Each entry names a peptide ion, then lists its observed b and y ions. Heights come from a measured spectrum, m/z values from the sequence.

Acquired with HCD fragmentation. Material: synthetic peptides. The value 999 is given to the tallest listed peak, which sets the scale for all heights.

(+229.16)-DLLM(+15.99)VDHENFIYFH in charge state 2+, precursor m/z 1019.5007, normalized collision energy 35
156.077 999 y1
303.145 430 y2
345.197 240 b1
458.281 180 b2
466.208 250 y3
535.281 220 b7^2
571.365 220 b3
579.293 80 y4
599.802 300 b8^2
656.824 739 b9^2
718.401 100 b4
730.358 829 b10^2
786.900 300 b11^2
817.469 60 b5
932.496 180 b6
1312.641 50 b9

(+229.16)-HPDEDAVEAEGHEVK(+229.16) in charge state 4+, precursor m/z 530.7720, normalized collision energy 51
184.118 70 b1^2
232.645 10 b2^2
290.158 400 b3^2
354.679 70 b4^2
367.229 999 b1
371.226 50 y4^2
376.276 420 y1
412.193 310 b5^2
447.711 60 b6^2
475.344 380 y2
579.309 110 b3
604.387 320 y3
708.351 20 b4
741.446 30 y4
798.467 40 y5
823.378 150 b5
894.415 50 b6

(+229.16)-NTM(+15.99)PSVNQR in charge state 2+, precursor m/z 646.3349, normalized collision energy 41
175.119 811 y1
303.178 174 y2
344.213 767 b1
417.220 101 y3
445.261 724 b2
516.289 174 y4
603.321 72 y5
700.374 999 y6
776.381 87 b5
875.449 58 b6
948.457 29 y8
989.492 29 b7

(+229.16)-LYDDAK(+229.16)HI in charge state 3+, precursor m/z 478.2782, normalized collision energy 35
132.102 20 y1
269.161 250 y2
313.713 30 y3^2
343.254 90 b1
349.232 80 y4^2
406.745 60 y5^2
506.318 60 b2
545.790 30 y7^2
582.837 999 b6^2
621.345 190 b3
626.419 30 y3
651.366 60 b7^2
697.456 10 y4
736.371 250 b4
807.409 30 b5

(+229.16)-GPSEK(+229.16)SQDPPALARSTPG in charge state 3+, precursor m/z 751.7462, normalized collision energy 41
173.092 130 y2
287.192 100 b1
435.246 10 y9^2
471.276 20 b3
479.292 50 b5^2
483.772 10 y10^2
517.273 10 y5
522.808 40 b6^2
586.837 90 b7^2
588.310 20 y6
600.319 70 b4
644.351 979 b8^2
692.877 40 b9^2
701.394 20 y7
741.404 10 b10^2
772.431 30 y8
776.922 40 b11^2
833.464 20 b12^2
868.983 10 b13^2
869.484 80 y9
966.537 999 y10
1287.694 30 b8

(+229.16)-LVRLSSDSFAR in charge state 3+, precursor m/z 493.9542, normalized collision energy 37
175.119 599 y1
246.156 86 y2
299.716 257 b3^2
343.254 285 b1
393.224 86 y3
442.323 228 b2
480.257 771 y4
500.803 999 b7^2
544.319 485 b8^2
569.304 114 y10^2
595.283 200 y5
617.853 314 b9^2
653.372 228 b10^2
682.315 285 y6
769.348 400 y7
882.432 200 y8
1000.599 29 b7
1087.631 86 b8

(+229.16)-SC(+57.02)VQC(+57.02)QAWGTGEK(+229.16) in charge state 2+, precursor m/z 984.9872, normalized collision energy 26
317.202 170 b1
376.276 659 y1
477.233 200 b2
505.318 120 y2
562.340 430 y3
576.301 420 b3
663.387 210 y4
704.360 480 b4
720.409 999 y5
826.890 30 y12^2
864.391 240 b5
906.488 679 y6
977.525 410 y7
992.449 370 b6
1063.486 729 b7
1105.584 200 y8
1249.566 529 b8
1265.615 320 y9
1306.587 150 b9
1393.673 300 y10
1407.635 180 b10
1464.656 60 b11
1492.742 130 y11
1593.699 260 b12

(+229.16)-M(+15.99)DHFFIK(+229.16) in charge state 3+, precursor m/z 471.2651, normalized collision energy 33
315.149 649 b3^2
318.718 20 y3^2
376.276 889 y1
377.206 10 b1
388.684 280 b4^2
460.781 20 y5^2
462.218 80 b5^2
489.360 999 y2
492.233 140 b2
518.295 10 y6^2
629.291 410 b3
636.428 819 y3
776.360 20 b4
783.497 130 y4

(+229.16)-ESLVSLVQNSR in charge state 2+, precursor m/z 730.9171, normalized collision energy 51
175.119 480 y1
262.151 150 y2
359.213 689 b1
376.194 60 y3
446.245 999 b2
504.252 50 y4
559.329 969 b3
603.321 40 y5
658.397 619 b4
716.405 30 y6
745.429 480 b5
803.437 40 y7
858.513 40 b6
902.505 20 y8
1102.621 20 y10

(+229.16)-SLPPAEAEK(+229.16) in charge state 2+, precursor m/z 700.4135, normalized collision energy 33
317.202 629 b1
376.276 290 y1
430.286 999 b2
437.248 70 y6^2
485.774 659 y7^2
505.318 90 y2
527.339 70 b3
576.355 210 y3
695.429 20 b5
705.398 80 y4
776.435 70 y5
824.472 60 b6
873.488 260 y6
895.509 20 b7
970.541 839 y7
1024.551 40 b8
1083.625 60 y8

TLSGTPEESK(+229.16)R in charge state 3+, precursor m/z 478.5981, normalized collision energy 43
175.119 280 y1
215.139 190 b2
266.692 20 y2^2
310.208 210 y3^2
374.729 240 y4^2
439.251 50 y5^2
487.777 739 y6^2
538.301 70 y7^2
566.812 210 y8^2
610.328 999 y9^2
619.409 40 y3
666.870 30 y10^2
748.451 30 y4
877.494 20 y5
974.547 110 y6

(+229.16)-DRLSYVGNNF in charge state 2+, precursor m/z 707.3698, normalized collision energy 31
166.086 80 y1
280.129 150 y2
345.197 150 b1
394.172 20 y3
432.742 120 b5^2
451.194 20 y4
482.277 210 b6^2
501.298 70 b2
510.787 140 b7^2
550.262 30 y5
567.809 649 b8^2
614.382 30 b3
624.830 999 b9^2
701.414 50 b4
713.325 20 y6
864.478 120 b5
963.546 140 b6
1020.568 110 b7
1069.542 100 y9
1134.610 190 b8
1248.653 40 b9